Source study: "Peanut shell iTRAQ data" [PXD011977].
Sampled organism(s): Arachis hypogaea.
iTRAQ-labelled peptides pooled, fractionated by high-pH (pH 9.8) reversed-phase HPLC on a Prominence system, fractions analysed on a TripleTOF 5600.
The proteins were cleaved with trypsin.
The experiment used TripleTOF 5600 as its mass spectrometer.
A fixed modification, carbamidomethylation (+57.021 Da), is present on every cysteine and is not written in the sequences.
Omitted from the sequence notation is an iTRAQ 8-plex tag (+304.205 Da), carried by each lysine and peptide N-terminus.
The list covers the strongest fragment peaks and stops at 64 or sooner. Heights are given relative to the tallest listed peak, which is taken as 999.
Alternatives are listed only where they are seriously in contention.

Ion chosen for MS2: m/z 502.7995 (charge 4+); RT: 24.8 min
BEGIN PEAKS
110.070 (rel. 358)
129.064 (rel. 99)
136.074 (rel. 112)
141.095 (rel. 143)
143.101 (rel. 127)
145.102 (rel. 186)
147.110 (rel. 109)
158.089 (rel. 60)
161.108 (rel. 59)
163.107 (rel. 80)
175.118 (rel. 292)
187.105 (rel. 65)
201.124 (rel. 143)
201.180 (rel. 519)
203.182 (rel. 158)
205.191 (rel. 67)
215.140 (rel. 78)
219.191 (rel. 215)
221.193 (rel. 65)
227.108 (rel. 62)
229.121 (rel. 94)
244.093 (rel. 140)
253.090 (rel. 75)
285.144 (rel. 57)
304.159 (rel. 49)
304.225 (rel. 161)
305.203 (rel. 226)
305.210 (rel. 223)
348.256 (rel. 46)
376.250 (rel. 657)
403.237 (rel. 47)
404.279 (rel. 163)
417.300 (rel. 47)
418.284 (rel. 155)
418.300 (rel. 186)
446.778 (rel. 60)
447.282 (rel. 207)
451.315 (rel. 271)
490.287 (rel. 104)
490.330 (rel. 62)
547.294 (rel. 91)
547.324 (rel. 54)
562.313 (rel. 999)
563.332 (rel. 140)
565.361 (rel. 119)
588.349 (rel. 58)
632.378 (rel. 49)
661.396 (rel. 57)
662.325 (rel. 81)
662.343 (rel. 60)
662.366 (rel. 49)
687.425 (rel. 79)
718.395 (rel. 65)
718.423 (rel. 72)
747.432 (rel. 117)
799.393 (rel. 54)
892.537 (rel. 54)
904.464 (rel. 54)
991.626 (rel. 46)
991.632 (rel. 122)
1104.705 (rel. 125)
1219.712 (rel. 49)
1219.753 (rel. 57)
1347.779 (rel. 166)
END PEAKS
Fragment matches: y1 (175.12) | y2 (304.16) | y3 (403.24) | y5 (892.54) | y5^2 (446.78) | y6 (991.63) | y7 (1104.71) | y8 (1219.71) | y10 (1347.78) | b1 (376.25) | b2 (447.28) | b3 (562.31) | b5 (718.40) | b7 (904.46) | a1 (348.26) | int. GAD (244.09) | tag ion (305.21)
Potential peptides:
- AADVGADLVGKVER - secure
Theoretical neutral mass: 2007.1574 Da | Error: +5.7 ppm | Share of listed intensity explained: 37% | Cleavages seen: 12 of 13 | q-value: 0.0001 | Observed mass: 2007.169 Da